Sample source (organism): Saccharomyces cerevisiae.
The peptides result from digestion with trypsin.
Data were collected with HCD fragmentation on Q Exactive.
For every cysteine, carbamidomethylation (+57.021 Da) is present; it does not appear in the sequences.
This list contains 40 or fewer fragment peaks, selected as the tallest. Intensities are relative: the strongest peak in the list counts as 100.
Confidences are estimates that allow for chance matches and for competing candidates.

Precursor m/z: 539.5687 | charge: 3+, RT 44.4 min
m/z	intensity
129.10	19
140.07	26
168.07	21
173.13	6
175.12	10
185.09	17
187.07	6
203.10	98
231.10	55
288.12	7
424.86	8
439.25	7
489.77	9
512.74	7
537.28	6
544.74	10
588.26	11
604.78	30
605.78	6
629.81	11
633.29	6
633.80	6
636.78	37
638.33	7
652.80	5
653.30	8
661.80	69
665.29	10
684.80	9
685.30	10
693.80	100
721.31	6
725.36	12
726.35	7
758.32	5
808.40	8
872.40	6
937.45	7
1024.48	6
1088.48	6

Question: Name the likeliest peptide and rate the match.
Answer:
1) TEGGPSSEM(ox)STSM(ox)KR | almost certain

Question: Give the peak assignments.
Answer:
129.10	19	n/a
140.07	26	n/a
168.07	21	n/a
173.13	6	n/a
175.12	10	y1
185.09	17	internal-PS
187.07	6	internal-EG
203.10	98	a2
231.10	55	b2
288.12	7	b3
424.86	8	n/a
439.25	7	n/a
489.77	9	n/a
512.74	7	y9-CH4SO 2+
537.28	6	y4
544.74	10	y9 2+
588.26	11	y10 2+
604.78	30	y11-CH4SO 2+
605.78	6	n/a
629.81	11	n/a
633.29	6	y12-CH4SO 2+
633.80	6	y12-CH4SO 2+ isotope
636.78	37	y11 2+
638.33	7	y5
652.80	5	n/a
653.30	8	n/a
661.80	69	y13-CH4SO 2+
665.29	10	y12 2+
684.80	9	y13-H2O 2+
685.30	10	y13-H2O 2+ isotope
693.80	100	y13 2+
721.31	6	n/a
725.36	12	y6
726.35	7	n/a
758.32	5	y14 2+
808.40	8	y7-CH4SO
872.40	6	y7
937.45	7	y8-CH4SO
1024.48	6	n/a
1088.48	6	y9

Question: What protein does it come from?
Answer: m7GpppN-mRNA hydrolase (DCP2, P53550), residues 842 to 856.

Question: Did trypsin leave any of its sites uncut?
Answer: Missed cleavage count: 1; located after K14.